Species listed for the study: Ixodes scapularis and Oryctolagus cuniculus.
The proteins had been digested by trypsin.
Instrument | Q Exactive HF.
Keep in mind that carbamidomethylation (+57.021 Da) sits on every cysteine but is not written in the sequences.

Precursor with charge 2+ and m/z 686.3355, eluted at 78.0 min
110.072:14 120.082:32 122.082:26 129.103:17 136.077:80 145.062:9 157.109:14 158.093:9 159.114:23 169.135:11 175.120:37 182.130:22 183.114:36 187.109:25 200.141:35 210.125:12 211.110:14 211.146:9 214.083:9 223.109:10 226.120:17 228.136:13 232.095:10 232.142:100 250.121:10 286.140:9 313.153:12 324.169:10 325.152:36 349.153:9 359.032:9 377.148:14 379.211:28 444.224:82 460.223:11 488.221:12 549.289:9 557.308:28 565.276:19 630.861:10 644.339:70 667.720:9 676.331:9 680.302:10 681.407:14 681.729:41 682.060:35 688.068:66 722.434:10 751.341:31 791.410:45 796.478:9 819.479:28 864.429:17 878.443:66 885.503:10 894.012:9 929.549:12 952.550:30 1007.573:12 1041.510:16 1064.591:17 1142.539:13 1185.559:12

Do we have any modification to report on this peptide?
No, nothing to report.

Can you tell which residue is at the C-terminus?
Residue: arginine (R).

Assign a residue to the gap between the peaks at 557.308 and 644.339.
The peaks are 87.031 apart, matching serine (S) with residue mass 87.032.

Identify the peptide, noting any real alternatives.
VSGSYSFSLPDGR, 0.99

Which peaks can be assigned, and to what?
F immonium 120.08, Y immonium 136.08, SG internal 145.06, y1-H2O 157.11, y1-NH3 158.09, a2 159.11, y1 175.12, b2 187.11, LP internal 211.15, SGS-H2O internal 214.08, b3-H2O 226.12, SGS internal 232.10, y2 232.14, b4-H2O 313.15, y4 444.22, y5 557.31, y6 644.34, y7 791.41, y8 878.44, y9 1041.51, y11 1185.56

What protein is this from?
Cuticle protein, putative (IscW_ISCW017293, B7PA51, Ixodes scapularis), residues 113 to 125.

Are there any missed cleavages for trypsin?
None were missed.

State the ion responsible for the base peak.
mz=232.142; ion=y2; description=the last 2 residues (GR), charge 1+